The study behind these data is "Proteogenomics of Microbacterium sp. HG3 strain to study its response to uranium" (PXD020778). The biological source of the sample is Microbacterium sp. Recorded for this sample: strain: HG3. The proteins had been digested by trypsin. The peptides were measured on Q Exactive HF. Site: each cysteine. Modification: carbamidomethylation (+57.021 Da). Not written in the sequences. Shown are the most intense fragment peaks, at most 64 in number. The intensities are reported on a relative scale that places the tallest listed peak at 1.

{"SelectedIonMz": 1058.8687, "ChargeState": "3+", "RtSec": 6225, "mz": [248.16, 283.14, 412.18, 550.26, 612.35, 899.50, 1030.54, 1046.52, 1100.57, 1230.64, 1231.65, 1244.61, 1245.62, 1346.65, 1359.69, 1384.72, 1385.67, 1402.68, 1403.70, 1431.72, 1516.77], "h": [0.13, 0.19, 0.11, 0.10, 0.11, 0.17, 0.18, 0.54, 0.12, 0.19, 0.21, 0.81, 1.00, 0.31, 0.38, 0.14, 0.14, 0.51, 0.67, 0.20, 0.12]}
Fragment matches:
m/z 248.16: y2+
m/z 612.35: b6+
m/z 899.50: b9+
m/z 1030.54: b10+
m/z 1046.52: y9+
m/z 1230.64: b12+
m/z 1231.65: b12+ isotope
m/z 1244.61: y11+
m/z 1245.62: y11+ isotope
m/z 1359.69: b13+
m/z 1385.67: y13-NH3+
m/z 1402.68: y13+
m/z 1403.70: y13+ isotope
m/z 1431.72: y27++
Ranking:
1) RVGEAVSSLMSIEAQTIGTPTPSVVDDWTK: probable, 90%
Modifications: none; Mass error: -2.3 ppm; Intensity explained: 83%; Bonds covered: 10 of 29; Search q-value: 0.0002; Observed mass: 3173.584 Da; Order not shown by the fragments: R1-G3, E4-V6, S7-L9, S11-I12, A14-I17, G18-T19, P20-T21, P22-W28, T29-K30